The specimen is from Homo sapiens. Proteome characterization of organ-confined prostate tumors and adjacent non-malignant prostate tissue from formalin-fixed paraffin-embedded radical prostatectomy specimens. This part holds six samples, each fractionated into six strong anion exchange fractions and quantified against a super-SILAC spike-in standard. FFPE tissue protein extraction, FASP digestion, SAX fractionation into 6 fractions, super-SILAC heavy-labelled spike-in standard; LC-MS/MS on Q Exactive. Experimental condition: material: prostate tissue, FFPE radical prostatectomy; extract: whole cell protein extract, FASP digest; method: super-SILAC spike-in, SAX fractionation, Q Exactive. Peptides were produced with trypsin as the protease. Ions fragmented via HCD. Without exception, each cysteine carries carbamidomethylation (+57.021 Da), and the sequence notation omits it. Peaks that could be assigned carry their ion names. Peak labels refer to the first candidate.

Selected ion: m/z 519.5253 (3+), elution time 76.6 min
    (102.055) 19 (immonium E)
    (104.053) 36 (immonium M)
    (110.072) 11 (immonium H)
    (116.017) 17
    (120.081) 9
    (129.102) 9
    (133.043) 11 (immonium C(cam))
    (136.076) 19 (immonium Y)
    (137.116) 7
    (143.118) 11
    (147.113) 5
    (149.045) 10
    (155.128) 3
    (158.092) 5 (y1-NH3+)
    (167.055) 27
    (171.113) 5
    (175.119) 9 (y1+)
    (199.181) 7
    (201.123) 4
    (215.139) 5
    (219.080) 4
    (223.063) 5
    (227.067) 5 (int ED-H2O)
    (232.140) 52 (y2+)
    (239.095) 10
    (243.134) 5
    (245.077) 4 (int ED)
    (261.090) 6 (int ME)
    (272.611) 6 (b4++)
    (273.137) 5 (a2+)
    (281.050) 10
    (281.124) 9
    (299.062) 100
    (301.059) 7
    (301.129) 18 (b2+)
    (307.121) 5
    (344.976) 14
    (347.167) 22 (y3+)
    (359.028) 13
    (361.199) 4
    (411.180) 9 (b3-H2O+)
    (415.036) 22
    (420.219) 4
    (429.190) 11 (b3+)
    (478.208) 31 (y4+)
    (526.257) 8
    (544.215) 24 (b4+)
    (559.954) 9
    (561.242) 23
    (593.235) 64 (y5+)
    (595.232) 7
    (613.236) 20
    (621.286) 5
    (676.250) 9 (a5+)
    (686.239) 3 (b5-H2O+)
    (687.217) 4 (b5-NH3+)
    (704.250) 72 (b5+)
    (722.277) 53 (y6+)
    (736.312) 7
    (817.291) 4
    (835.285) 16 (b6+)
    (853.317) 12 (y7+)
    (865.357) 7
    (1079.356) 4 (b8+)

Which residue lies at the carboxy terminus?
Residue: arginine (R).

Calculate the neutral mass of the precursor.
The neutral mass is 1555.554 Da, from (m/z − 1.00728) × 3.

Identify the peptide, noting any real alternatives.
HYQDCMEDMDGR (prob. 99%)

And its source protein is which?
ADP-ribosylhydrolase ARH1 (ADPRH, P54922), residues 86 to 97.

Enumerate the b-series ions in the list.
b2, b3, b4, b5, b6 and b8.